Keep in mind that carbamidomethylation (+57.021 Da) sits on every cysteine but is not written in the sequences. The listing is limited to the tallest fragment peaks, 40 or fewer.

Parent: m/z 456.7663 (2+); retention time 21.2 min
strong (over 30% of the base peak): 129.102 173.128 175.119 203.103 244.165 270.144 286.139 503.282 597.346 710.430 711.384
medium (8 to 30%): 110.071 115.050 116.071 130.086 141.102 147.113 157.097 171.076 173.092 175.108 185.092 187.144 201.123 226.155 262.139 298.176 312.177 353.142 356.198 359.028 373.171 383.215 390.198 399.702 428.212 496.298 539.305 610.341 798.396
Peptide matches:
  TTITIAHR | almost certain
PTMs: none; Chemical formula: C39H69N13O12; Theoretical neutral mass: 911.5189 Da; Bond coverage: 6 of 7; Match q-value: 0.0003; Neutral mass: 911.518 Da
Peak annotations:
- 175.119: y1
- 312.177: y2
- 383.215: y3
- 496.298: y4
- 597.346: y5
- 710.430: y6
- 203.103: b2
- 185.092: b2-H2O
- 298.176: b3-H2O
- 175.108: a2
- 110.071: imm H

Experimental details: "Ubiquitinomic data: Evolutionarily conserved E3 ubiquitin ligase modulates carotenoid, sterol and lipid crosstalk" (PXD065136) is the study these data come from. organism=Phaffia rhodozyma. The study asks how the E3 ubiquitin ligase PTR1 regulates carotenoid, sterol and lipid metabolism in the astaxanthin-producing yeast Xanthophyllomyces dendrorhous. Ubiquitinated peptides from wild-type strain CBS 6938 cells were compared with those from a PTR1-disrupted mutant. Recorded for this sample: strain: CBS 6938; material: cells; time: 12 h culture; extract: K-ε-GG ubiquitin remnant peptide enrichment. Enzyme: trypsin. Which instrument and fragmentation? Q Exactive HF-X and HCD.